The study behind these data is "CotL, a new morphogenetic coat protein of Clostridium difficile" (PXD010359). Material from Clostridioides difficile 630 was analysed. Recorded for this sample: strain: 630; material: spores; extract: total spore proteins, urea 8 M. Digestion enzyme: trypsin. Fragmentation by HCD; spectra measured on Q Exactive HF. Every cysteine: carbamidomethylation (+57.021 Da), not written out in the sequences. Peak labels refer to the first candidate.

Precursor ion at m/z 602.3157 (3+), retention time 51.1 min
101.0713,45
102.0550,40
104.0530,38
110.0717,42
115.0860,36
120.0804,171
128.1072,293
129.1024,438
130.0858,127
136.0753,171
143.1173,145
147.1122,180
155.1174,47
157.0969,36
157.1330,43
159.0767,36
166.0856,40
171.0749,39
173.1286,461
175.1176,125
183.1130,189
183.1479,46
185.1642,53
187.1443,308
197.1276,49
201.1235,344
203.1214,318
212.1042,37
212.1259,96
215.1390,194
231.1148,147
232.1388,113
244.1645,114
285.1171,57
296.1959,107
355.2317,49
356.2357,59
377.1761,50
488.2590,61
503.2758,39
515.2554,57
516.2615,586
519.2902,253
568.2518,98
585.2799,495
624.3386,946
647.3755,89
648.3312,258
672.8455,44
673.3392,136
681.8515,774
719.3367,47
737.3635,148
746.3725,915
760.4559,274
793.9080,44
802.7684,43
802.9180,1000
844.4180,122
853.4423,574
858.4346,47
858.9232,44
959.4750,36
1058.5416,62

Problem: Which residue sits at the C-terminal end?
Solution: That is arginine (R).

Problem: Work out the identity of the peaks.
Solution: {"175.1176": "y1 +R", "232.1388": "y2 +G", "519.2902": "y5 +STV", "648.3312": "y6 +E", "624.3386": "y12 2+", "681.8515": "y13 2+ +D", "746.3725": "y14 2+ +E", "802.9180": "y15 2+ +L", "853.4423": "y16 2+ +T", "201.1235": "b2 +VT", "858.4346": "b8", "1058.5416": "b10 +SL", "672.8455": "y13-H2O 2+", "673.3392": "y13-NH3 2+", "737.3635": "y14-H2O 2+", "793.9080": "y15-H2O 2+", "844.4180": "y16-H2O 2+", "183.1130": "b2-H2O", "296.1959": "b3-H2O", "173.1286": "a2", "129.1024": "int(VG-CO)", "157.0969": "int(VG)", "187.1443": "int(TL-CO)", "197.1276": "int(TL-H2O)", "215.1390": "int(TL)", "102.0550": "imm E"}

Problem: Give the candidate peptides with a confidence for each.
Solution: VTLEDGRSSLVESTVGR (confident, 99%)

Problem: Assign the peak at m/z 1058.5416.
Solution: Identity of m/z 1058.5416: b10 - the first 10 residues (VTLEDGRSSL), charge 1+.

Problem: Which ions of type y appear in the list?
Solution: y1, y2, y5, y6, y12, y13, y14, y15 and y16.